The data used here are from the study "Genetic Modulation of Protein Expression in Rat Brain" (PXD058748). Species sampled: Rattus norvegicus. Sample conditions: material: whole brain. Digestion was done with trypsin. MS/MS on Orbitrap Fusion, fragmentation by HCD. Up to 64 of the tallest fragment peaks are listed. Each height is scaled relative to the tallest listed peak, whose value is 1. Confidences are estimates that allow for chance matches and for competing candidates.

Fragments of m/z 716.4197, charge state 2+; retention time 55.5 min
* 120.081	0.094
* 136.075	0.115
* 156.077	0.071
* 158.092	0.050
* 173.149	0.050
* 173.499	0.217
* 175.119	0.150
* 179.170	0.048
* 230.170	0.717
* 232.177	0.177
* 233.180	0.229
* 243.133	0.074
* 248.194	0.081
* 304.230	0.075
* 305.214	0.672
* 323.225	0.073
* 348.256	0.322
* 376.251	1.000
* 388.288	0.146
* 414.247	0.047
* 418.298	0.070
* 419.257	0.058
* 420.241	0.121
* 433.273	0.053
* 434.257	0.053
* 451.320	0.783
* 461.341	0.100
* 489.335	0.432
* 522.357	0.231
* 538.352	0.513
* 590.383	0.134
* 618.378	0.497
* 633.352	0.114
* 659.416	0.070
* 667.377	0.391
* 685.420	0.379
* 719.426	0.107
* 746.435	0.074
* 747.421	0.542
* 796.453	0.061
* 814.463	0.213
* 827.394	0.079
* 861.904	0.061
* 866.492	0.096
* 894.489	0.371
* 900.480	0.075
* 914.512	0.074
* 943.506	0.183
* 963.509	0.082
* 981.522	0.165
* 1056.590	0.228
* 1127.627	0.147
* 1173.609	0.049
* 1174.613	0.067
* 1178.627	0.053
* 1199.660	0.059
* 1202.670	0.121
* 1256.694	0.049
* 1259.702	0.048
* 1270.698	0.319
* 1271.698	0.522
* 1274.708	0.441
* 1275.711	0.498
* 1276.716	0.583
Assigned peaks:
- 451.320: y1 +K(tmtpro)
- 522.357: y2 +A
- 685.420: y3 +Y
- 814.463: y4 +E
- 943.506: y5 +E
- 1056.590: y6 +I
- 376.251: b1 +(tmtpro)-A
- 489.335: b2 +I
- 618.378: b3 +E
- 747.421: b4 +E
- 981.522: b6 +YA
- 796.453: y4-H2O
- 963.509: b6-H2O
- 348.256: a1
- 461.341: a2
- 590.383: a3
- 719.426: a4
- 136.075: Imm-Y
- 305.214: tag ion
First choice: (tmtpro)-AIEEYAK(tmtpro)
Est. probability: 99%
Molecular formula: C53[13C]14H108N10[15N]4O19
Protein: FYVE, RhoGEF and PH domain containing 6 (Fgd6, A0A0G2K7L6)
Neutral mass: 1430.825 Da